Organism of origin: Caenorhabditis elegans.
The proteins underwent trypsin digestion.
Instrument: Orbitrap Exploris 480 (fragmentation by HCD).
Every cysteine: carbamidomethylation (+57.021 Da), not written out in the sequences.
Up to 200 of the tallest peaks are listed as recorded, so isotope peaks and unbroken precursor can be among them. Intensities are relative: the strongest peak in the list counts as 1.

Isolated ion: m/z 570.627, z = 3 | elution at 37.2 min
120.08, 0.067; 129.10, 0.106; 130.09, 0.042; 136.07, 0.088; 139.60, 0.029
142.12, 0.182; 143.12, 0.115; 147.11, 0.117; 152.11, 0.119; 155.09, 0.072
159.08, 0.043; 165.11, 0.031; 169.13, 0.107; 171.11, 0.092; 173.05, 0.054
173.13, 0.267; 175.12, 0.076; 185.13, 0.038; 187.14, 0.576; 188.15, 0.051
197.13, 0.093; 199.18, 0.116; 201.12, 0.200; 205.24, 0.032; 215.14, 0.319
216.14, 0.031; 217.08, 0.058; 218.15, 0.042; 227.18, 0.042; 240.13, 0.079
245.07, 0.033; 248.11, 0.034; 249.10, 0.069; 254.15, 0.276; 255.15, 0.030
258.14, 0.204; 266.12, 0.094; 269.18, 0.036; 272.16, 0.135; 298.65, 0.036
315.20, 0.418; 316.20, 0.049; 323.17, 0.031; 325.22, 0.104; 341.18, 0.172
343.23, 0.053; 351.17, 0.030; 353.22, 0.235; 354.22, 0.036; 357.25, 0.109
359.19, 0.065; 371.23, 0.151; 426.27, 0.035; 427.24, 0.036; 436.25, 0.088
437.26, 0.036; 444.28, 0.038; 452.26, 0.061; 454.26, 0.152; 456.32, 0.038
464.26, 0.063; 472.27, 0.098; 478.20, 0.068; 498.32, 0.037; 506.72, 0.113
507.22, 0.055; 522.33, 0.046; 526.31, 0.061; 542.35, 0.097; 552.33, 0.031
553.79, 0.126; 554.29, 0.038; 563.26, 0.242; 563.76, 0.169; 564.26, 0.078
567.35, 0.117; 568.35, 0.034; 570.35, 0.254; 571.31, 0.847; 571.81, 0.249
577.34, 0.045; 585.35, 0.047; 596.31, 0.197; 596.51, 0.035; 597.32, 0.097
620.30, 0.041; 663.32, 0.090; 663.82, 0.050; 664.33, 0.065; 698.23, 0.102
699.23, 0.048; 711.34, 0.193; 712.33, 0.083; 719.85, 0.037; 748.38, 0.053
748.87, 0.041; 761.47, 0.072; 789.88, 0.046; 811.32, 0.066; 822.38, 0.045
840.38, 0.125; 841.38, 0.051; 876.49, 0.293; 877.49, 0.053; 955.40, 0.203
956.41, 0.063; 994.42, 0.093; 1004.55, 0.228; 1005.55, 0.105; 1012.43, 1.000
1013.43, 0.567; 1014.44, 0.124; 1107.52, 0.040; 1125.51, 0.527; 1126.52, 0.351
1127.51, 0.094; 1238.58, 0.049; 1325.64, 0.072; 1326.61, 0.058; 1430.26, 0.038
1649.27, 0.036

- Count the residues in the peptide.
  17 amino acid residues.

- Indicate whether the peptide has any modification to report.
  No, nothing to report.

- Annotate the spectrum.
  147.11 (y1+), 218.15 (y2+), 315.20 (y3+), 452.26 (y4+), 596.31 (y6+), 298.65 (y6++), 711.34 (y7+), 840.38 (y8+), 955.40 (y9+), 478.20 (y9++), 1012.43 (y10+), 506.72 (y10++), 1125.51 (y11+), 563.26 (y11++), 1238.58 (y12+), 1325.64 (y13+), 663.32 (y13++), 719.85 (y14++), 748.38 (y15++), 215.14 (b2+), 272.16 (b3+), 472.27 (b5+), 585.35 (b6+), 129.10 (y1-H2O+), 130.09 (y1-NH3+), 201.12 (y2-NH3+), 822.38 (y8-H2O+), 994.42 (y10-H2O+), 789.88 (y16-H2O++), 197.13 (b2-H2O+), 254.15 (b3-H2O+), 454.26 (b5-H2O+), 567.35 (b6-H2O+), 187.14 (a2+), 444.28 (a5+), 143.12 (int(GL-CO)), 159.08 (int(TG)), 171.11 (int(GL)), 173.05 (int(GD)), 199.18 (int(II-CO)), 217.08 (int(DE-CO)), 227.18 (int(II)), 240.13 (int(GLS-H2O)), 245.07 (int(DE)), 258.14 (int(GLS)), 359.19 (int(TGLS)), 371.23 (int(GLSI)), 188.15 (a2+ iso1), 216.14 (b2+ iso1), 255.15 (b3-H2O+ iso1), 316.20 (y3+ iso1), 507.22 (y10++ iso1), 563.76 (y11++ iso1), 564.26 (y11++ iso2), 568.35 (b6-H2O+ iso1), 597.32 (y6+ iso1), 663.82 (y13++ iso1), 841.38 (y8+ iso1), 956.41 (y9+ iso1), 1013.43 (y10+ iso1), 1014.44 (y10+ iso2), 1126.52 (y11+ iso1), 1127.51 (y11+ iso2)

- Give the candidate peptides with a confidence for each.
    LTGLSIIGDEDGSHPAK - secure

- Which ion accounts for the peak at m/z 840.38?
  The peak at m/z 840.38 belongs to y8+, i.e. the last 8 residues (EDGSHPAK), charge 1+.

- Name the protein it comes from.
  PITH domain-containing protein ZK353.9 (ZK353.9, Q95ZI6), residues 85 to 101.

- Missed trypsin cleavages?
  None were missed.